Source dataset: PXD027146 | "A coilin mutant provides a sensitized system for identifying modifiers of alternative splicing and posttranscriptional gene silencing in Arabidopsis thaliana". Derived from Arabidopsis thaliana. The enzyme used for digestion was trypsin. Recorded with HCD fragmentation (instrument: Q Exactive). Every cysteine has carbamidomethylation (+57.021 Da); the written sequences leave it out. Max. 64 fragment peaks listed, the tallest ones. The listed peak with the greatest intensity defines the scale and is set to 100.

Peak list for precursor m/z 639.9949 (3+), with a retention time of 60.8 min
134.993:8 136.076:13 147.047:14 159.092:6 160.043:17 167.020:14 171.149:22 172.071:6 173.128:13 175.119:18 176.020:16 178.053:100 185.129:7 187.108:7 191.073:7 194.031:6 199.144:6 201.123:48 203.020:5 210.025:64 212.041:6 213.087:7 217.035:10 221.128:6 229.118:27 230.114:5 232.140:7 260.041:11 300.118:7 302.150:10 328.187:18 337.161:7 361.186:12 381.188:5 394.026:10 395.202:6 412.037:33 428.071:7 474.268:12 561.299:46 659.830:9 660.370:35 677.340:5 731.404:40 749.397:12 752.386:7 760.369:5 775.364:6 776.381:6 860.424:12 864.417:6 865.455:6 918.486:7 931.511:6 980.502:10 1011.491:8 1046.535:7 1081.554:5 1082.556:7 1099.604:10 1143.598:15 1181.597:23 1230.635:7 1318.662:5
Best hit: VVSLNSHGLFDFEQLGR
Match probability: 0.90
Modifications: none; Error: -6.0 ppm; Explained intensity: 15%; Cleavages seen: 9 of 16; Order not shown by the fragments: S3-L4, N5-S6, G8-L9, F12-L15
Fragment ions:
a2: 171.149
y1: 175.119
b2: 199.144
y2: 232.140
y11^2+: 659.830
y6: 749.397
y13^2+: 760.369
y15^2+: 860.424
y7: 864.417
y8: 1011.491
y10: 1181.597
y11: 1318.662